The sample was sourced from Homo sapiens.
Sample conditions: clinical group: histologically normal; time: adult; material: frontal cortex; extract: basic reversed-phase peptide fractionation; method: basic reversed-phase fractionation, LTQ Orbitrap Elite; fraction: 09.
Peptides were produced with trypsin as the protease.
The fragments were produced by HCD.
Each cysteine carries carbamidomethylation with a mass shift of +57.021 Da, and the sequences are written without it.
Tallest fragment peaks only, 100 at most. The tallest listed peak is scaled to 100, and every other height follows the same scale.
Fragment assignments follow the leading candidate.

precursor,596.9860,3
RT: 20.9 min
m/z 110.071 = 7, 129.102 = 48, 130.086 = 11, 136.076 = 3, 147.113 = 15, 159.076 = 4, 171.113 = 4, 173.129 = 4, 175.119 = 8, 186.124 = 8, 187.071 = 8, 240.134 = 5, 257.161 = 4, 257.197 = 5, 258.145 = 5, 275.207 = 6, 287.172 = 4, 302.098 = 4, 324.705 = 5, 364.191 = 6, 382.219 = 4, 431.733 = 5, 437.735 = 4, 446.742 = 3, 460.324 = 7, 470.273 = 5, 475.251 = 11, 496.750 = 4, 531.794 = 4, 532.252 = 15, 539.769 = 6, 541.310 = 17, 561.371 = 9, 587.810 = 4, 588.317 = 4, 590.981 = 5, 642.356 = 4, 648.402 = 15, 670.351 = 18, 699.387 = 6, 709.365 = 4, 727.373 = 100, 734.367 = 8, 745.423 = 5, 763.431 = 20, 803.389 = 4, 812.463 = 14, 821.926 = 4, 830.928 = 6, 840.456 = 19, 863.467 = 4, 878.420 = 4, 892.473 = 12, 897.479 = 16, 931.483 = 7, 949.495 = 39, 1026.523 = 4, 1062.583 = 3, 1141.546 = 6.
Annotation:
| m/z | ion |
|---|---|
| 147.113 | y1 |
| 275.207 | y2 |
| 460.324 | y4 |
| 561.371 | y5 |
| 648.402 | y6 |
| 324.705 | y6^2 |
| 763.431 | y7 |
| 382.219 | y7^2 |
| 892.473 | y8 |
| 446.742 | y8^2 |
| 949.495 | y9 |
| 475.251 | y9^2 |
| 1062.583 | y10 |
| 531.794 | y10^2 |
| 470.273 | b4 |
| 541.310 | b5 |
| 670.351 | b6 |
| 727.373 | b7 |
| 364.191 | b7^2 |
| 840.456 | b8 |
| 897.479 | b9 |
| 1026.523 | b10 |
| 1141.546 | b11 |
| 821.926 | b16^2 |
| 129.102 | y1-H2O |
| 130.086 | y1-NH3 |
| 257.197 | y2-H2O |
| 745.423 | y7-H2O |
| 437.735 | y8-H2O^2 |
| 931.483 | y9-H2O |
| 709.365 | b7-H2O |
| 642.356 | a6 |
| 812.463 | a8 |
| 590.981 | parent-H2O^3 |
| 159.076 | int. TG |
| 171.113 | int. GL |
| 186.124 | int. GK |
| 187.071 | int. EG |
| 287.172 | int. TGK |
| 302.098 | int. GED |
Peptide call: LREAAEGLGEDSTGKKK, 99%
Elemental formula: C74H129N23O28 | Calculated mass: 1787.9377 Da | Precursor error: -0.9 ppm | From protein: CRACD-like protein (CRACDL, Q6NV74) | Position in protein: 11-27